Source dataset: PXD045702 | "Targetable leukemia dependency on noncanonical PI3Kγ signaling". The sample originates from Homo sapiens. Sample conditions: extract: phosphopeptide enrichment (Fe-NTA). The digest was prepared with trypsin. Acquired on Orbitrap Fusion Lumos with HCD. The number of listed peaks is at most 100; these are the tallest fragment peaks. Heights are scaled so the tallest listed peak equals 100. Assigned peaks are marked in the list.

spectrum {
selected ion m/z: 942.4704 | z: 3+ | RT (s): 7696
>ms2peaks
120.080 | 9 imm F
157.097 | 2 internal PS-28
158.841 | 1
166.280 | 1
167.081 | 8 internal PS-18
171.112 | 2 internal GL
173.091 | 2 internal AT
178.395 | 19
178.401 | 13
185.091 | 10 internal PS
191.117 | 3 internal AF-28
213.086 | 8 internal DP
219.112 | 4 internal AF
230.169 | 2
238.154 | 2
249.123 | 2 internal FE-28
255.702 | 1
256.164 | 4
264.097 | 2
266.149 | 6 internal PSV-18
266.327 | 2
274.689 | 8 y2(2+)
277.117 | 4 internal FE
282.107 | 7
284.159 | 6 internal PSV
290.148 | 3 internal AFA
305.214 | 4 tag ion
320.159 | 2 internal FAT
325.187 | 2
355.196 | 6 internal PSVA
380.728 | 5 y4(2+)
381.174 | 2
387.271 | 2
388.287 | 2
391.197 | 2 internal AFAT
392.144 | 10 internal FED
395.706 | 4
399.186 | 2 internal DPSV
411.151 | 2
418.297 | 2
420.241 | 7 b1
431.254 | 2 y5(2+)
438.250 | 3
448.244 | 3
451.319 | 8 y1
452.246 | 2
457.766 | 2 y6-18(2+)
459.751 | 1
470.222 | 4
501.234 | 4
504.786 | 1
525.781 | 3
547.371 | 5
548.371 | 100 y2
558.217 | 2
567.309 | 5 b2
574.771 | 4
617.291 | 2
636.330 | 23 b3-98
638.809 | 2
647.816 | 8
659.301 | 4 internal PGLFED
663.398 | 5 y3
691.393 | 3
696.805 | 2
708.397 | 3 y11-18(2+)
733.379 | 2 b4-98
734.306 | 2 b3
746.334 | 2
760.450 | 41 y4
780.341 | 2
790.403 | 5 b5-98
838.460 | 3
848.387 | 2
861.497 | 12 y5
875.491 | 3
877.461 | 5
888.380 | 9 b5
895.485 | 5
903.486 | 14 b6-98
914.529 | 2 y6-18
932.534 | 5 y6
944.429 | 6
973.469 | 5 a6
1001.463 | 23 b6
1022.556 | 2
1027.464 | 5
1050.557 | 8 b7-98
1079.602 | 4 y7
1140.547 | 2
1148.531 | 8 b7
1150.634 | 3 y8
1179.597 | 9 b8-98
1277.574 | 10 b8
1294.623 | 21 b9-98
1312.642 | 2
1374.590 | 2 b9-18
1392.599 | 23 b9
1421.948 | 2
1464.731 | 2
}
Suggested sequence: (tmtpro)-DFS(ph)PGLFEDPSVAFATPDPK(tmtpro) (near certain, 99%)
Mods: a TMTpro tag on the N-terminus, phosphorylation on S3 and a TMTpro tag on K20
Formula: C115[13C]14H192N23[15N]4O41P
Monoisotopic mass: 2824.3858 Da
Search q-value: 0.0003
Observed mass: 2824.389 Da
Order not fixed by the main ion series: P4-G5, P10-V12